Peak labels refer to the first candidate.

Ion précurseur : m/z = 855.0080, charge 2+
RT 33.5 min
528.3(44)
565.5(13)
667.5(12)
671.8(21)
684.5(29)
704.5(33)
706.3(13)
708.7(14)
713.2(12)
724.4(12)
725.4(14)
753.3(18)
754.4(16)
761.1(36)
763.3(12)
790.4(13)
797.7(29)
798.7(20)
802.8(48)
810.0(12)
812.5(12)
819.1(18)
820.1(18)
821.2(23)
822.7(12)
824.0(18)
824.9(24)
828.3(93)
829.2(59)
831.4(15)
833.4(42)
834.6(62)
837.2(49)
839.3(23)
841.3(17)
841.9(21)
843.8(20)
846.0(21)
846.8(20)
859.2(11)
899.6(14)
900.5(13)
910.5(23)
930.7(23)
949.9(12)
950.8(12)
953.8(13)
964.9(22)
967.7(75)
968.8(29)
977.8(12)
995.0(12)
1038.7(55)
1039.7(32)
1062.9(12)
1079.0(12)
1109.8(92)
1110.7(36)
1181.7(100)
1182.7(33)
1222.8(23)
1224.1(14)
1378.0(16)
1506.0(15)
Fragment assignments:
- y5, 528.3
- y6 +R, 684.5
- y7 +L, 797.7
- y8 +L, 910.5
- y9 +G, 967.7
- y10 +A, 1038.7
- y11 +A, 1109.8
- y12 +I, 1222.8
- y14^2 +GQ, 704.5
- y15^2 +L, 761.1
- b12, 1181.7
- b14 +PV, 1378.0
- b15 +Q, 1506.0
- y6-17, 667.5
- b8-18, 724.4
- b8-17, 725.4
- p-18^2, 846.0
- y9 iso1, 968.8
- y10 iso1, 1039.7
- y11 iso1, 1110.7
- b12 iso1, 1182.7
What it could be:
- STLGQIAAGLLRPVQGK (high)
PTMs: none; Formula: C75H133N23O22; Monoisotopic mass: 1707.9996 Da; Matched intensity: 45%; Cleavages seen: 12 of 16; Measured neutral mass: 1708.001 Da; Order taken from the database: S1-T2, G4-Q5, P13-V14, G16-K17

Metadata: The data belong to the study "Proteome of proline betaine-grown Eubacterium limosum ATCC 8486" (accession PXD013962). In terms of species, the sample is from Eubacterium limosum. Conditions of this sample: strain: ATCC 8486; material: cells; medium: defined medium with 50 mM proline betaine; treatment: growth substrate proline betaine. Digest: trypsin. Spectra from Orbitrap Fusion. Fragment m/z values are accurate only to about 0.5.